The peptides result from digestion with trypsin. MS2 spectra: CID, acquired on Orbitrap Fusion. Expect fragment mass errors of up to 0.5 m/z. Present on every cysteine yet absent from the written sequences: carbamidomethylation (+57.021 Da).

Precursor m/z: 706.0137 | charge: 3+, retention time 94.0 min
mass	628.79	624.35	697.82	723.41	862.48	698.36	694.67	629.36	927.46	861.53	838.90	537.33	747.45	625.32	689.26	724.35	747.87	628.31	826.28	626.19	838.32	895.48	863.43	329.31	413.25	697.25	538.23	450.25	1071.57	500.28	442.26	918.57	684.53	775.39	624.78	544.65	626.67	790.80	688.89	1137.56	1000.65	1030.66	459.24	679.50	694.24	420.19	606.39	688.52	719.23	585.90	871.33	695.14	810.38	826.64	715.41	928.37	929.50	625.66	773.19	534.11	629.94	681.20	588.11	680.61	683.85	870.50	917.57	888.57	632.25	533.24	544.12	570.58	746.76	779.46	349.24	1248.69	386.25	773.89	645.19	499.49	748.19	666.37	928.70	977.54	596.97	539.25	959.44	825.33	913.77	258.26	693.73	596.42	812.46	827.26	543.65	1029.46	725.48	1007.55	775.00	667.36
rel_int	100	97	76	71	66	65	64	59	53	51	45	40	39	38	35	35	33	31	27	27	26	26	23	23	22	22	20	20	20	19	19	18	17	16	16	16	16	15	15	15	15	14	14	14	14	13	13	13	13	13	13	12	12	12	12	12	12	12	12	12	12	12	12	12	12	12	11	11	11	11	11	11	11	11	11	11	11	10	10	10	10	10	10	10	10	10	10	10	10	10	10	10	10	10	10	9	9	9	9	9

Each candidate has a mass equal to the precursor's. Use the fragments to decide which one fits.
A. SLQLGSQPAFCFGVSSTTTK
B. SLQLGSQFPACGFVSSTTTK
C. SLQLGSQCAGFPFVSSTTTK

SLQLGSQFPACGFVSSTTTK, listed as B. Looking at matched b and y ions, we get 13 for A, 16 for B and 11 for C.

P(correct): 0.99
Labelled peaks:
329.31: b3
349.24: y3
442.26: b4
450.25: y4
537.33: y5
624.35: y6
628.79: y12^2
697.82: b13^2
723.41: y7
724.35: y7 isotope
861.53: b8
870.50: y8
927.46: y9
928.37: y9 isotope